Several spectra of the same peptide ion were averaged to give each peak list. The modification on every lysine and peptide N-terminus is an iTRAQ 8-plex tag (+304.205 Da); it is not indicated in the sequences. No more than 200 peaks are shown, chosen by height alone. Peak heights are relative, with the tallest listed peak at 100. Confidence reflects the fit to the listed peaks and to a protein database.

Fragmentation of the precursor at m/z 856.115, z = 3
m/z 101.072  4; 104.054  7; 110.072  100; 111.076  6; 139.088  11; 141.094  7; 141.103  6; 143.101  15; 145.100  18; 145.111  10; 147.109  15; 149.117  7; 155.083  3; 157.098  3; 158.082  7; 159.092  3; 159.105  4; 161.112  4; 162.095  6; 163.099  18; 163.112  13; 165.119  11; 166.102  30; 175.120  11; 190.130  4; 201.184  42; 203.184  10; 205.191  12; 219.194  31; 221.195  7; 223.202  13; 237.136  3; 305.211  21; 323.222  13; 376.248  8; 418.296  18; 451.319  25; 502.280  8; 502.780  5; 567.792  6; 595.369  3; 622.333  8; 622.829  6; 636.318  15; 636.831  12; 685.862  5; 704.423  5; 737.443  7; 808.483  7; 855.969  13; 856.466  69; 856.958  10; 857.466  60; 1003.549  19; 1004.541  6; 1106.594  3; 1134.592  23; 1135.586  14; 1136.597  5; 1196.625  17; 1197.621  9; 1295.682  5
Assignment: LGTQANNMHVWSDATGQK [near certain, 99%]
Elemental formula: C96[13C]14H176N32[15N]2O34S | Calculated mass: 2565.3219 Da | Explained intensity: 39% | Stretches of unproven order: G2-Q4, A5-N7, W11-D13, T15-Q17
Fragment matches:
| m/z | ion |
|---|---|
| 110.072 | immonium H |
| 451.319 | y1 |
| 1134.592 | b8 |
| 305.211 | tag ion |
| 1003.549 | b7 |
| 418.296 | b1 |
| 1196.625 | y8 |
| 636.318 | b9++ |
| 1135.586 | b8 isotope |
| 636.831 | b9++ isotope |
| 1197.621 | y8 isotope |
| 737.443 | y4 |
| 808.483 | y5 |
| 104.054 | immonium M |
| 1004.541 | b7 isotope |
| 111.076 | immonium H isotope |
| 685.862 | b10++ |
| 1295.682 | y9 |
| 1136.597 | b8 2nd isotope |
| 704.423 | b4 |
| 101.072 | immonium Q |
| 159.092 | immonium W |
| 1106.594 | a8 |

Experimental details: The sample was prepared from Escherichia coli. Fragmented using HCD.